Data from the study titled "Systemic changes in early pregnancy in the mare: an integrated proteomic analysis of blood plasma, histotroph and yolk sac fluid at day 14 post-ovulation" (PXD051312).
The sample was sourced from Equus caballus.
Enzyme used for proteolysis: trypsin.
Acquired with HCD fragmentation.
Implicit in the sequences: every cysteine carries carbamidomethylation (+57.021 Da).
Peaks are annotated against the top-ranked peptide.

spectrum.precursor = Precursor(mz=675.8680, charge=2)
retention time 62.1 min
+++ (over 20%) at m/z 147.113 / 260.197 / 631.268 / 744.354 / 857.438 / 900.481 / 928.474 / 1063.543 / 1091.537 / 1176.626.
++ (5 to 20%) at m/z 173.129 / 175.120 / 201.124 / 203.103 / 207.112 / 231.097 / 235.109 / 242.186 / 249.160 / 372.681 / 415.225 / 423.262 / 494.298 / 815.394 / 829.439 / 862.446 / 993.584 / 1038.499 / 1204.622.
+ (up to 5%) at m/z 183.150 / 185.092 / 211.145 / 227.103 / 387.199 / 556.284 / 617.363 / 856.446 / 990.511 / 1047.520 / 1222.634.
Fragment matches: 928.474 is b8; 1091.537 is b9; 147.113 is y1; 1063.543 is a9; 744.354 is b6; 631.268 is b5; 260.197 is y2; 857.438 is b7; 1176.626 is a10; 900.481 is a8; 1204.622 is b10; 423.262 is y3; 494.298 is y4; 203.103 is a2; 231.097 is b2; 829.439 is a7; 207.112 is internal AY-CO; 242.186 is y2-H2O; 372.681 is b6++; 235.109 is internal AY; 387.199 is b3
Top hit: TEREDLIAYLK - 0.99
Mods: none
Mass error: +1.8 ppm
Cleavages seen: 8 of 10
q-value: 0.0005
Protein's organism: Equus caballus
Measured neutral mass: 1349.721 Da